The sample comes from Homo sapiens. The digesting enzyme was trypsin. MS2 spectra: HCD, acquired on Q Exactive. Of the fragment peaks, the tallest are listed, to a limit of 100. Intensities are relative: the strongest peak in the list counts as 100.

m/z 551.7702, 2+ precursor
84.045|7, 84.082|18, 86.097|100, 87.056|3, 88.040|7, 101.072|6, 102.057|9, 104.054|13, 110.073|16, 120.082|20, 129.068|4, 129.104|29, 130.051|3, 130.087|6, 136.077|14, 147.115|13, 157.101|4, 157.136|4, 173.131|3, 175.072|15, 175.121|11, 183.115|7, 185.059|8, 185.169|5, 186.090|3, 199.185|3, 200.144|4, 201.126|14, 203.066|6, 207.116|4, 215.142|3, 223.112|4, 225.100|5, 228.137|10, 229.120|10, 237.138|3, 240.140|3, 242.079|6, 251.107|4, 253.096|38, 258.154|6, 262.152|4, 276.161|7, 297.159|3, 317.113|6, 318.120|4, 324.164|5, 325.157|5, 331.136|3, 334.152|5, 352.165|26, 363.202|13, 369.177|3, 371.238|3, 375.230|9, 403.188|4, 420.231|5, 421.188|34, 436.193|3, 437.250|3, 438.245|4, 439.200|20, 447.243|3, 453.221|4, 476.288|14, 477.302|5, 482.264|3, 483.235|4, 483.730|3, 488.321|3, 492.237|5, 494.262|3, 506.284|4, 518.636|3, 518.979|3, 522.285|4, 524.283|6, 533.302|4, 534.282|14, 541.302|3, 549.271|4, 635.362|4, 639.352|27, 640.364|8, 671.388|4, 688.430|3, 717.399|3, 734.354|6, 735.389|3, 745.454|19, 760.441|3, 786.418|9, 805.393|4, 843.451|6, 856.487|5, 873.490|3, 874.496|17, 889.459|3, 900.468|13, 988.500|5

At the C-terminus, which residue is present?
Arginine (R).

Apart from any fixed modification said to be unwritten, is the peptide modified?
Modifications to report: none.

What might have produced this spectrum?
DSGGFYITSR
Confidence: confident, 99%

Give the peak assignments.
Imm-L/I at 86.097, y5 at 639.352, Imm-F at 120.082, a2 at 175.072, y4 at 476.288, Imm-Y at 136.077, y8 at 900.468, y3 at 363.202, y1 at 175.121, y6 at 786.418, b2-H2O at 185.059, a1 at 88.040, b3-H2O at 242.079, y7 at 843.451, b4 at 317.113, b2 at 203.066, y2 at 262.152

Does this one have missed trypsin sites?
Missed sites: 0.

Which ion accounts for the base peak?
The ion Imm-L/I gives the peak at m/z 86.097; it corresponds to the immonium ion of leucine or isoleucine.

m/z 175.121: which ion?
The signal at m/z 175.121 corresponds to y1, namely the last residue (R), charge 1+.